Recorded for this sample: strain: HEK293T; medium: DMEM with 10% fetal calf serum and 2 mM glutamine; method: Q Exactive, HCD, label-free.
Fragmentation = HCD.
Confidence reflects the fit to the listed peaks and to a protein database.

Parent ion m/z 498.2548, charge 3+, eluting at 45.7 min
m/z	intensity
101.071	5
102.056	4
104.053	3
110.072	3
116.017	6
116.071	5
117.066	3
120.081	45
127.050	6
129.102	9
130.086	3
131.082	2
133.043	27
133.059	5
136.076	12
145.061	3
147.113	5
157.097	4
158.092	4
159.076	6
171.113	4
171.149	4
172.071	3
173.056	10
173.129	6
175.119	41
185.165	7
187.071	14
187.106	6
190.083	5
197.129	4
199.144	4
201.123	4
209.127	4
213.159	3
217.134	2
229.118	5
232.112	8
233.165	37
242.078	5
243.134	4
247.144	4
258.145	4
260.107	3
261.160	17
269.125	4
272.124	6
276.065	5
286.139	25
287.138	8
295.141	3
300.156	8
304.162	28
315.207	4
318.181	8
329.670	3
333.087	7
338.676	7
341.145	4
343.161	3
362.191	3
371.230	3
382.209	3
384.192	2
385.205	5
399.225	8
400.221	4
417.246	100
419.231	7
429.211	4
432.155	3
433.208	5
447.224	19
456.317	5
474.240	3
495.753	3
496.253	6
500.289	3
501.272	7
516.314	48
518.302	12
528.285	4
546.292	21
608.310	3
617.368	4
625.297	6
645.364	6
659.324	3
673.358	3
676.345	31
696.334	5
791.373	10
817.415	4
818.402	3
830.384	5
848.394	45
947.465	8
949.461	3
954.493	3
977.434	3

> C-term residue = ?
Arginine, R.

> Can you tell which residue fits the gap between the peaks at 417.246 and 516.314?
The gap equals 99.068 and corresponds to valine (V), which has a residue mass of 99.068.

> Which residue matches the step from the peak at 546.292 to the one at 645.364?
The gap amounts to 99.072; the matching residue is valine (V) at residue mass 99.068.

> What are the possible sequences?
FLGEVVGDC[Carbamidomethyl]VLER (99%)

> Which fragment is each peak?
102.056	imm(E)
120.081	imm(F)
129.102	int VG-CO
133.043	imm(C(cam))
145.061	int GD-CO
157.097	int VG
158.092	y1-NH3
159.076	int GE-CO
171.113	int LG
171.149	int VV-CO
173.056	int GD
175.119	y1
185.165	int VL-CO
187.071	int GE
199.144	int VV
201.123	int EV-CO
209.127	y3^2
213.159	int VL
229.118	int EV
232.112	int C[Carbamidomethyl]V-CO
233.165	a2
243.134	int LE
260.107	int C[Carbamidomethyl]V
261.160	b2
272.124	int VGD
276.065	int DC[Carbamidomethyl]
286.139	int GEV
287.138	y2-NH3
300.156	int LGE
304.162	y2
318.181	b3
329.670	y5-H2O^2
333.087	int GDC[Carbamidomethyl]
338.676	y5^2
385.205	int GEVV
399.225	int LGEV
400.221	y3-NH3
417.246	y3
419.231	a4
429.211	b4-H2O
432.155	int VGDC[Carbamidomethyl]
447.224	b4
516.314	y4
528.285	b5-H2O
546.292	b5
617.368	a6
645.364	b6
659.324	y5-NH3
676.345	y5
791.373	y6
817.415	b8
830.384	y7-H2O
848.394	y7
947.465	y8
977.434	b9

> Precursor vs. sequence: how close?
The calculated value is m/z 498.2537, and the resulting error is +2.3 ppm.

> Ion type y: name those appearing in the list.
y1, y2, y3, y4, y5, y6, y7 and y8.

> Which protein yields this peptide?
Prolyl hydroxylase EGLN3 (EGLN3, Q9H6Z9), residues 34 to 46.